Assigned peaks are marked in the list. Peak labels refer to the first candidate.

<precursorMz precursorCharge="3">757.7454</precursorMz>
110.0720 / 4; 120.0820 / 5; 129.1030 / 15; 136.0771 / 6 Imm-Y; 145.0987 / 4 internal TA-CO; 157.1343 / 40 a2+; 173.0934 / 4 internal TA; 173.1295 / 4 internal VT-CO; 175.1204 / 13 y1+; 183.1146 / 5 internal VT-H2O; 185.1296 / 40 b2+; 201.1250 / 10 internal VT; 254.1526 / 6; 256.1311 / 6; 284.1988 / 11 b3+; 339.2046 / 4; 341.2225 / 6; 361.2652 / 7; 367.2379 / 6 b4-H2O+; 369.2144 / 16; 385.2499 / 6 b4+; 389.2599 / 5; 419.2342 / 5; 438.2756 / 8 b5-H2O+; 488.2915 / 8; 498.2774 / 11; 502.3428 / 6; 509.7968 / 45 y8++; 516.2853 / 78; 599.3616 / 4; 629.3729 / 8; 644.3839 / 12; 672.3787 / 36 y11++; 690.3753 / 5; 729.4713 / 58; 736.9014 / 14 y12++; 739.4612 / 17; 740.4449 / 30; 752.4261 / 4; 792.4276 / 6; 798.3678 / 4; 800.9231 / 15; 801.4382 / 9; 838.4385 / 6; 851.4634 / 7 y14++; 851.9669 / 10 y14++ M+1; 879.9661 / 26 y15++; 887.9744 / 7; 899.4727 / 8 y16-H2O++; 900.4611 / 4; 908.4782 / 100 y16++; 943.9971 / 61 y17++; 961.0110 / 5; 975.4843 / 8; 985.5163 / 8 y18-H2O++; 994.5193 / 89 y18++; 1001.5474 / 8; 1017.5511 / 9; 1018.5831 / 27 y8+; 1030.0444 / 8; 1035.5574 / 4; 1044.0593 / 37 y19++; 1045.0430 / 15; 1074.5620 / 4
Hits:
  AIVTAGGTQEPIDPVRYLTNR (prob. 0.99)
Precursor error: +5.5 ppm | Share of listed intensity explained: 59% | Bonds covered: 10 of 20 | Taxon: Acididesulfobacillus acetoxydans

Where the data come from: Sample species: Acididesulfobacillus acetoxydans. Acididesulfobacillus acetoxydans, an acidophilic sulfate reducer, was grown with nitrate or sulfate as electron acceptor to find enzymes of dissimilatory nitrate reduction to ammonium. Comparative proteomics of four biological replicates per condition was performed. The sample: strain: DSM 29876; material: cells; medium: anoxic basal medium with glycerol and yeast extract; time: mid-exponential phase; treatment: nitrate as electron acceptor (20 mM nitrate). The digesting enzyme was trypsin. The mass spectrometer used was Orbitrap Exploris 480, with HCD as the fragmentation method.